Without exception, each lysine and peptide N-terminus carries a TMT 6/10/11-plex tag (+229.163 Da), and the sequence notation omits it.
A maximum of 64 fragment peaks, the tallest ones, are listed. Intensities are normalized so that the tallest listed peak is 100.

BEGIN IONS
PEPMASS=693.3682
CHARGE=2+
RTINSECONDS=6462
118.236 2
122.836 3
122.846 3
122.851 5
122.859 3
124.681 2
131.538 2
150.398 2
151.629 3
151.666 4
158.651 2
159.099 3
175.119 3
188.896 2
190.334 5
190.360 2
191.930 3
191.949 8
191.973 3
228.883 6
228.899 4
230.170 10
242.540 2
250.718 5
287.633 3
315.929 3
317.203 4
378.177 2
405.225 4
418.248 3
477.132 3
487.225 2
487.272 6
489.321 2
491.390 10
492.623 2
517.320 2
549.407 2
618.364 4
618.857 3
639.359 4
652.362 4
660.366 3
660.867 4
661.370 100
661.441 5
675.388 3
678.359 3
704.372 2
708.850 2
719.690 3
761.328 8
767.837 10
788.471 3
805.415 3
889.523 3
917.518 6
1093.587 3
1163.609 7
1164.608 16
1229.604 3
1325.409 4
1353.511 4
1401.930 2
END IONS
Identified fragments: 175.119 = y1 +R, 317.203 = b1 +S, 418.248 = b2 +T, 517.320 = b3 +V, 618.364 = b4 +T, 675.388 = b5 +G, 788.471 = b6 +L, 917.518 = b7 +E, 405.225 = y3-CH4SO, 704.372 = y6-CH4SO, 489.321 = a3, 889.523 = a7, 661.370 = precursor-CH4SO++, 230.170 = intact tag
Proposed peptide: STVTGLEM[Oxidation]FR, strong
PTMs: oxidation on M8 | Molecular formula: C57[13C]4H101N14[15N]O19S | Theoretical neutral mass: 1384.7223 Da | Bonds covered: 8 of 9 | Order not shown by the fragments: M8-F9

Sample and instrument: The analysed material came from Lacticaseibacillus rhamnosus. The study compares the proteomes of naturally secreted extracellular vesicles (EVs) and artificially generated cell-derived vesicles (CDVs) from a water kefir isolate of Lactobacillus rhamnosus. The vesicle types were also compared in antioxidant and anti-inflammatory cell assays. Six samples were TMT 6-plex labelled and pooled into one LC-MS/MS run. Protein cleavage by trypsin. Method used for fragmentation: HCD.